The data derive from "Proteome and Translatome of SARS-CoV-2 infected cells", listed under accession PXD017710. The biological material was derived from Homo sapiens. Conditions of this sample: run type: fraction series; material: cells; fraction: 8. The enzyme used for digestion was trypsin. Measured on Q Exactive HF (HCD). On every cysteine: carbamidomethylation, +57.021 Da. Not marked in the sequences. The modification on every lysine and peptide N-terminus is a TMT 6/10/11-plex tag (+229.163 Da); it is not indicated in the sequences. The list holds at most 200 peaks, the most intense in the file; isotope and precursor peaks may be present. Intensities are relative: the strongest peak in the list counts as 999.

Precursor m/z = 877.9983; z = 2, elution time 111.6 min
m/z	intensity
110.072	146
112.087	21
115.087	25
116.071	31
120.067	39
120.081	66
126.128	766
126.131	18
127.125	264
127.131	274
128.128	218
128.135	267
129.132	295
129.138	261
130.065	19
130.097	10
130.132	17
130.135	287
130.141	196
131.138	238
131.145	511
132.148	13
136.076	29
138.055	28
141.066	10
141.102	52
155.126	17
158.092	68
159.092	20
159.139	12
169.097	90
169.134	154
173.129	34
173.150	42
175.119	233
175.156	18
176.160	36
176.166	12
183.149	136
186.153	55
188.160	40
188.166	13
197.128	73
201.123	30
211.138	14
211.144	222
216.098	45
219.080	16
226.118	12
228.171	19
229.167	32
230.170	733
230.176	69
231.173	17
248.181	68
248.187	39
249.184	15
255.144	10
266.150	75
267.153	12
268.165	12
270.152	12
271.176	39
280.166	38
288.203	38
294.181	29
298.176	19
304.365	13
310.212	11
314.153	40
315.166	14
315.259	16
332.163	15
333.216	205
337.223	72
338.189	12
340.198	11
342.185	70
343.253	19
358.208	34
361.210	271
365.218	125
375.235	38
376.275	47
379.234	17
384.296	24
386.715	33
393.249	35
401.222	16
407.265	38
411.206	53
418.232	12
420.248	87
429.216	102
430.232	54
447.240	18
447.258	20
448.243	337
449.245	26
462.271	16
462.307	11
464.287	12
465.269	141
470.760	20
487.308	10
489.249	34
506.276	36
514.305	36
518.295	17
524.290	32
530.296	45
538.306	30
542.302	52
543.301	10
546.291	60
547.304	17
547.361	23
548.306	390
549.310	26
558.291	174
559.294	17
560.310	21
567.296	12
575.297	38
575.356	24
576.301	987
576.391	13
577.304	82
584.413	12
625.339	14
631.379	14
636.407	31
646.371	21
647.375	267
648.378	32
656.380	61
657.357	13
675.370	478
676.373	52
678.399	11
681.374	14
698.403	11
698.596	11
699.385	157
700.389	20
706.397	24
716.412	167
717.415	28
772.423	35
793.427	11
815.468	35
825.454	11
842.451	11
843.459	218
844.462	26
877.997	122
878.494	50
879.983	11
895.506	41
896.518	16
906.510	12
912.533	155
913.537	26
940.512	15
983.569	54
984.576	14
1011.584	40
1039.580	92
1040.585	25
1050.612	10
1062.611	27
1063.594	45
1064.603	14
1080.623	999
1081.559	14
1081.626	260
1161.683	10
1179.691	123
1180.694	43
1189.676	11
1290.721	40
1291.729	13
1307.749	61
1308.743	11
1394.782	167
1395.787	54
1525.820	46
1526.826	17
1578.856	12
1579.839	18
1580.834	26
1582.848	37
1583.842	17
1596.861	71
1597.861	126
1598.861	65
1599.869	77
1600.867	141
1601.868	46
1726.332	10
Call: MSQVPAPVPLMSLR
Certainty: 99%
Lower-ranked matches: none
Modified residues: only the fixed ones
Elemental formula: C75[13C]4H136N19[15N]O20S2
Calculated mass: 1753.9786 Da
Backbone bonds with an ion: 12 of 13
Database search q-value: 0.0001
From protein: Serine/arginine repetitive matrix protein 2 (SRRM2, Q9UQ35)
Position in protein: 2208-2221
Residues the ladder does not order: P9-L10
Peak labels: 175.119 (y1 +R); 288.203 (y2 +L); 375.235 (y3 +S); 506.276 (y4 +M); 716.412 (y6 +PL); 912.533 (y8 +PV); 983.569 (y9 +A); 1080.623 (y10 +P); 1179.691 (y11 +V); 1307.749 (y12 +Q); 1394.782 (y13 +S); 361.210 (b1 +M); 448.243 (b2 +S); 576.301 (b3 +Q); 675.370 (b4 +V); 772.423 (b5 +P); 843.459 (b6 +A); 940.512 (b7 +P); 1039.580 (b8 +V); 158.092 (y1-17); 271.176 (y2-17); 358.208 (y3-17); 489.249 (y4-17); 698.403 (y6-18); 699.385 (y6-17); 895.506 (y8-17); 1062.611 (y10-18); 1063.594 (y10-17); 1161.683 (y11-18); 1290.721 (y12-17); 430.232 (b2-18); 558.291 (b3-18); 657.357 (b4-18); 825.454 (b6-18); 333.216 (a1); 420.248 (a2); 548.306 (a3); 647.375 (a4); 815.468 (a6); 1011.584 (a8); 877.997 (p(2+)); 141.102 (internal-PA-28); 169.097 (internal-PA); 169.134 (internal-VP-28); 173.129 (internal-SL-28); 183.149 (internal-PL-28); 197.128 (internal-VP); 201.123 (internal-SL); 211.144 (internal-PL); 216.098 (internal-SQ); 219.080 (internal-MS); 266.150 (internal-PAP); 268.165 (internal-VPA); 294.181 (internal-PVP); 310.212 (internal-VPL); 314.153 (internal-LMS-18); 315.166 (internal-SQV); 332.163 (internal-LMS); 342.185 (internal-PLM); 365.218 (internal-VPAP); 407.265 (internal-PVPL); 429.216 (internal-PLMS); 462.271 (internal-PAPVP); 538.306 (internal-PVPLM); 542.302 (internal-PLMSL); 575.356 (internal-PAPVPL); 625.339 (internal-PVPLMS); 112.087 (immonium R-17); 230.170 (whole tag); 126.128 (reporter ion); 126.131 (reporter ion); 127.125 (reporter ion); 127.131 (reporter ion); 128.128 (reporter ion); 128.135 (reporter ion); 129.132 (reporter ion); 129.138 (reporter ion); 130.132 (reporter ion); 130.135 (reporter ion); 130.141 (reporter ion); 131.138 (reporter ion); 131.145 (reporter ion); 132.148 (reporter ion isotope); 231.173 (whole tag isotope); 267.153 (internal-PAP isotope); 449.245 (b2 isotope); 543.301 (internal-PLMSL isotope); 549.310 (a3 isotope); 559.294 (b3-18 isotope); 577.304 (b3 isotope); 648.378 (a4 isotope); 676.373 (b4 isotope); 700.389 (y6-17 isotope); 717.415 (y6 isotope); 844.462 (b6 isotope); 878.494 (p(2+) isotope); 913.537 (y8 isotope); 984.576 (y9 isotope); 1040.585 (b8 isotope); 1064.603 (y10-17 isotope); 1081.626 (y10 isotope); 1180.694 (y11 isotope); 1291.729 (y12-17 isotope); 1308.743 (y12 isotope); 1395.787 (y13 isotope)